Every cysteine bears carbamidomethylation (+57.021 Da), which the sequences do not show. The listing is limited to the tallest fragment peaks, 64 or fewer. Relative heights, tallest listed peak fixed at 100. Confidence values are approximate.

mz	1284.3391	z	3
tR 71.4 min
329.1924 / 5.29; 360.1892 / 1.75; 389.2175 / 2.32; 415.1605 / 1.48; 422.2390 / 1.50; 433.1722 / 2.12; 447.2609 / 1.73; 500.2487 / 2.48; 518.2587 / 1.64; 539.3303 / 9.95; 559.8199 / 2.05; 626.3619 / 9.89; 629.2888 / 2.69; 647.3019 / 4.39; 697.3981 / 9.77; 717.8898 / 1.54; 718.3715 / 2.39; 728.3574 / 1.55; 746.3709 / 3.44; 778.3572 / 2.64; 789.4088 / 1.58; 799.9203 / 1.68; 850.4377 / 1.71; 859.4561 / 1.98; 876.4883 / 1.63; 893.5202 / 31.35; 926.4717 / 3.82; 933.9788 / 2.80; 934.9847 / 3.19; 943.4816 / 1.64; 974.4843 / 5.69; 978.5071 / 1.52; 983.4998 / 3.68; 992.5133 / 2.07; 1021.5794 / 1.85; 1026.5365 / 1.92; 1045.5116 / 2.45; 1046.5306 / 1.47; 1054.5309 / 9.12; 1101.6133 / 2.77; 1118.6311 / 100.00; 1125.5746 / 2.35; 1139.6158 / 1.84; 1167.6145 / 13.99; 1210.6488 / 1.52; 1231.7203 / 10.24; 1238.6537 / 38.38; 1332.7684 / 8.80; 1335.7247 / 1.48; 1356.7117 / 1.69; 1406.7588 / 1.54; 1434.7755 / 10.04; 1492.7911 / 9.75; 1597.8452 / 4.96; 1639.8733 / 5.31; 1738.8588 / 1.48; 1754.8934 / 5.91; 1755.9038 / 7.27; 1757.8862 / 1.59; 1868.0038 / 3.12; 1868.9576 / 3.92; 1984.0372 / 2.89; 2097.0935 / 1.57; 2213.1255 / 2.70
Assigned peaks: {"y3 +GPR": 329.1924, "y5 +PI": 539.3303, "y6 +S": 626.3619, "y7 +A": 697.3981, "y9 +PV": 893.5202, "y9++": 447.2609, "y10 +Q": 1021.5794, "y11 +P": 1118.6311, "y11++": 559.8199, "y12 +L": 1231.7203, "y13 +T": 1332.7684, "y14 +C": 1492.7911, "y15 +F": 1639.8733, "y16 +D": 1754.8934, "b3 +IFQ": 389.2175, "b6 +LSE": 718.3715, "b7 +A": 789.4088, "b8 +H": 926.4717, "b9 +G": 983.4998, "b10 +A": 1054.5309, "b11 +L": 1167.6145, "b12 +A": 1238.6537, "b14 +PV": 1434.7755, "b14++": 717.8898, "b15 +Y": 1597.8452, "b17 +GT": 1755.9038, "b19 +EV": 1984.0372, "b19++": 992.5133, "b20 +L": 2097.0935, "y9-NH3": 876.4883, "y11-NH3": 1101.6133, "b18-H2O++": 933.9788, "a10": 1026.5365, "a11": 1139.6158, "PVY internal": 360.1892, "PQPV internal": 422.2390, "PVYGT internal": 518.2587, "PVYGTE internal": 647.3019}
Ranked matches:
  IFQLSEAHGALAPVYGTEVLDFCTLPQPVASPIGPR | firm, 99%
Mods: only the fixed ones
Monoisotopic mass: 3849.9764 Da
Precursor mass error: +5.0 ppm
Matched intensity: 85%
Cleavages seen: 24 of 35
Protein: Helicase SRCAP (SRCAP, Q6ZRS2)
Residues: 1904-1939

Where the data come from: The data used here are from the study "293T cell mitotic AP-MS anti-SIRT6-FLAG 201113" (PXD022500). Sample species: Homo sapiens. Conditions of this sample: strain: HEK293T; material: cells; treatment: paclitaxel (mitotic arrest); time: mitosis; medium: DMEM with 10% fetal bovine serum; extract: anti-FLAG immunoprecipitation, in-gel digest. The protease used was trypsin. Mass spectrometer Q Exactive HF, fragmentation HCD.